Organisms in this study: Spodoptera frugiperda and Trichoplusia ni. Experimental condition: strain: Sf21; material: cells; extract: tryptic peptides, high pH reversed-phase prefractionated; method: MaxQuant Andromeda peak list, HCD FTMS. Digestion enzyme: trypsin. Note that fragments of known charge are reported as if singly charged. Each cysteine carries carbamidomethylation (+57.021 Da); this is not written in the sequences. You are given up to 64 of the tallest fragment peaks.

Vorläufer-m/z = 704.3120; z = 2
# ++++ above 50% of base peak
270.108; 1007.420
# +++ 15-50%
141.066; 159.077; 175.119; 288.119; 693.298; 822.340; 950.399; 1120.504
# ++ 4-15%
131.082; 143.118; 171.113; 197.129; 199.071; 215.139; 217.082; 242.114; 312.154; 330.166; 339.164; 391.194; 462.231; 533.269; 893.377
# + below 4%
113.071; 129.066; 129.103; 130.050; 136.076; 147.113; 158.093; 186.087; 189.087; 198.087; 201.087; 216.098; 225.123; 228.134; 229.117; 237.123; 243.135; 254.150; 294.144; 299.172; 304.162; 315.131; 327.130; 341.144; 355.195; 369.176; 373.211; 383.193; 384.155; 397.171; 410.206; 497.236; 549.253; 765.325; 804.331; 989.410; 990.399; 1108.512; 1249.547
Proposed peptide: ASELGGAECAASER
Confidence: 99%
Modifications: only the fixed ones
Formula: C54H90N18O24S
Monoisotopic mass: 1406.6096 Da
Precursor error: -0.1 ppm
Share of listed intensity explained: 88%
Taxon: Spodoptera frugiperda
Peak labels: GA internal 129.066, a2 131.082, b2-H2O 141.066, LG-CO internal 143.118, y1-NH3 158.093, b2 159.077, LG internal 171.113, y1 175.119, GGA internal 186.087, SE-CO internal 189.087, SE-H2O internal 199.071, AE internal 201.087, EL-CO internal 215.139, SE internal 217.082, EL-H2O internal 225.123, LGG internal 228.134, EL internal 243.135, b3-H2O 270.108, b3 288.119, LGGA internal 299.172, y2 304.162, SEL-H2O internal 312.154, GGAE internal 315.131, SEL internal 330.166, b4-H2O 383.193, y3 391.194, y4 462.231, b6-H2O 497.236, y5 533.269, y6 693.298, y7-H2O 804.331, y7 822.340, y8 893.377, y9 950.399, y10-H2O 989.410, y10-NH3 990.399, y10 1007.420, y11 1120.504, y12 1249.547